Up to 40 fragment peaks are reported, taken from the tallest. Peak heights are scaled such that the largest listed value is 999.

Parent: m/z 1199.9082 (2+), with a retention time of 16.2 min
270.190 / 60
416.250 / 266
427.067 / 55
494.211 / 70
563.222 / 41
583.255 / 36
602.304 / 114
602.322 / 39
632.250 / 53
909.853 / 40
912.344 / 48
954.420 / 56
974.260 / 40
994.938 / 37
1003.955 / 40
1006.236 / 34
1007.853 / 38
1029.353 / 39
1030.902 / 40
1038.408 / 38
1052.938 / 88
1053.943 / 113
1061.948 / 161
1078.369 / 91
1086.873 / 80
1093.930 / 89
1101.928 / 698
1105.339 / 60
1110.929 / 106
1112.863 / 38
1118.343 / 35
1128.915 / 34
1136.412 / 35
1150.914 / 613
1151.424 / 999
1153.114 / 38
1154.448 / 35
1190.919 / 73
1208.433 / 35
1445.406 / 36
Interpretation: RLS(+79.97)GS(+79.97)S(+79.97)EDEEDS(+79.97)GKGEPTAK [very low]
Neutral mass: 2397.802 Da
Peaks accounted for:
- 270.190: b2
- 416.250: y4
- 494.211: b4
- 602.322: y6
- 954.420: y9
- 1112.863: y19-H2O 2+
- 1118.343: b19-NH3 2+
- 1150.914: prec-H3PO4 2+
- 1151.424: prec-H3PO4 2+ isotope
- 1190.919: prec-H2O 2+
- 1445.406: b11

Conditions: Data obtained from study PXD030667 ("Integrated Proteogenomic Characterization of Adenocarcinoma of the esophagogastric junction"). Species sampled: Homo sapiens. Digestion protease: trypsin. The instrument used was autoflex.